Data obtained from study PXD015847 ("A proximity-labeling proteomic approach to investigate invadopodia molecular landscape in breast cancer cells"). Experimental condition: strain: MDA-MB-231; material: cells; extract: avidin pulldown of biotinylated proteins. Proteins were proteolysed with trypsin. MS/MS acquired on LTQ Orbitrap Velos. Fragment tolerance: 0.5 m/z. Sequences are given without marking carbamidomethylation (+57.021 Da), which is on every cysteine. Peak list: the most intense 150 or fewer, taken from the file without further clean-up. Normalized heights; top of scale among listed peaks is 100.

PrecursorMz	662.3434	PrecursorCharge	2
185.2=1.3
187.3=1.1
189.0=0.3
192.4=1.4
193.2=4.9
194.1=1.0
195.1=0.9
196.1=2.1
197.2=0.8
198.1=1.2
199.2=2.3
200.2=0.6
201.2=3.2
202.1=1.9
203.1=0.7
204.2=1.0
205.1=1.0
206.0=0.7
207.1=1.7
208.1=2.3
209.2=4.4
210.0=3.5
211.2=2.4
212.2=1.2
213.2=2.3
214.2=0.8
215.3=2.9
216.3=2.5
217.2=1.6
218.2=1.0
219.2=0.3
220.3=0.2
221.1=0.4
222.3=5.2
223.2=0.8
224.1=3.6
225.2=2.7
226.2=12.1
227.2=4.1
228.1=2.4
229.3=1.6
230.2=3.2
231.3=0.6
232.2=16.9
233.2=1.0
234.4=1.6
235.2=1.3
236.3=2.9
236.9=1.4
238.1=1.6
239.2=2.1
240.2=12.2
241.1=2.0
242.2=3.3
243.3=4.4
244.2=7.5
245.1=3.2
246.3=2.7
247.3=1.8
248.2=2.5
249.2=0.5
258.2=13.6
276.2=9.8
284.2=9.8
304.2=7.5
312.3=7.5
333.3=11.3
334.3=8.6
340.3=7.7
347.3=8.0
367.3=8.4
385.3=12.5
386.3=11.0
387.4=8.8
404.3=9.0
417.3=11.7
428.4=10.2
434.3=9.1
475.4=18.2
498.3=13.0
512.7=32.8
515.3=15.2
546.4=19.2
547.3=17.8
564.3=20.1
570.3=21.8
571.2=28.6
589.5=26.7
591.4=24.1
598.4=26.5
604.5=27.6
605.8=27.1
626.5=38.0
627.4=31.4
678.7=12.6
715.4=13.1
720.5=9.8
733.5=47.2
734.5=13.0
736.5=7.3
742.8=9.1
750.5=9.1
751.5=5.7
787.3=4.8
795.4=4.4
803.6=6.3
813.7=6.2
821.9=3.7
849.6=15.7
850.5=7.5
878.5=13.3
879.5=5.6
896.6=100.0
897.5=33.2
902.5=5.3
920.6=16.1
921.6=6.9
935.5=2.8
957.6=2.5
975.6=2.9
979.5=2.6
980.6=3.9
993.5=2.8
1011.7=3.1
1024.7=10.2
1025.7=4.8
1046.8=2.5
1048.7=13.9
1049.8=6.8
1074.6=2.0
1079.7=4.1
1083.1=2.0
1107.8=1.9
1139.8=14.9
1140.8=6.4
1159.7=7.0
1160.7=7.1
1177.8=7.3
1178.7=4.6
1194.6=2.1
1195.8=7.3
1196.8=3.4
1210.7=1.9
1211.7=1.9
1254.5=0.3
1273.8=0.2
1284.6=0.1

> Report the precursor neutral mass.
From (m/z − 1.00728) × 2 we get 1322.672 Da.

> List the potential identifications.
LADKYEEAKEK (0.99)

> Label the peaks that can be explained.
276.2: y2, 404.3: y3, 475.4: y4, 604.5: y5, 733.5: y6, 367.3: y6^2, 896.6: y7, 1024.7: y8, 512.7: y8^2, 1139.8: y9, 428.4: b4, 591.4: b5, 720.5: b6, 849.6: b7, 920.6: b8, 1048.7: b9, 1177.8: b10, 589.5: b10^2, 878.5: y7-H2O, 902.5: b8-H2O, 1159.7: b10-H2O, 1160.7: b10-NH3, 734.5: y6+i, 850.5: b7+i, 897.5: y7+i, 921.6: b8+i, 1025.7: y8+i, 1049.8: b9+i, 1140.8: y9+i, 1178.7: b10+i

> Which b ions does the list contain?
b4, b5, b6, b7, b8, b9 and b10.

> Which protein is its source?
Nuclear pore complex protein Nup88 (NUP88, Q99567), residues 622 to 632.

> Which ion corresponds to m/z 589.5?
The ion at m/z 589.5 is b10^2, corresponding to the first 10 residues (LADKYEEAKE), charge 2+.